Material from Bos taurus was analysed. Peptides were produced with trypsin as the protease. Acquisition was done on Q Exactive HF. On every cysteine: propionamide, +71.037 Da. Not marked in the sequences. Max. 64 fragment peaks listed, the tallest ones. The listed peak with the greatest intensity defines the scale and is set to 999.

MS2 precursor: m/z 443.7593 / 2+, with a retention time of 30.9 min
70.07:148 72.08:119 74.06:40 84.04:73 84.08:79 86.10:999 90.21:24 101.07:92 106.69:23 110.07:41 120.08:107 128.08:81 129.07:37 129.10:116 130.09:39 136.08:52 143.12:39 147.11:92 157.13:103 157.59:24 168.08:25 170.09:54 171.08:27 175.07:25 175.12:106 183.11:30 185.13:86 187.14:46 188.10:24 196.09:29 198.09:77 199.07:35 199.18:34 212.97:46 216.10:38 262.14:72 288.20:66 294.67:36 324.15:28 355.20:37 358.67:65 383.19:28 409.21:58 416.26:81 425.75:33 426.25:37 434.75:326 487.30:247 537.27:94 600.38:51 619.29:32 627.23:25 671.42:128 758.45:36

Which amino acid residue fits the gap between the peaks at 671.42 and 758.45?
A residue mass of 87.03, that of serine (S), matches the observed gap of 87.03.

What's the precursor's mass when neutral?
(m/z − 1.00728) × 2 = 885.504 Da.

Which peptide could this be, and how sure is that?
QSALAQLR (prob. 0.99)

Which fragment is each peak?
84.04 is imm(Q-NH3); 86.10 is imm(L/I); 101.07 is a1+; 157.13 is internal AL-CO; 175.12 is y1+; 185.13 is internal AL; 188.10 is a2+; 198.09 is b2-H2O+; 199.07 is b2-NH3+; 216.10 is b2+; 288.20 is y2+; 383.19 is b4-NH3+; 416.26 is y3+; 434.75 is prec-H2O++; 487.30 is y4+; 600.38 is y5+; 671.42 is y6+; 758.45 is y7+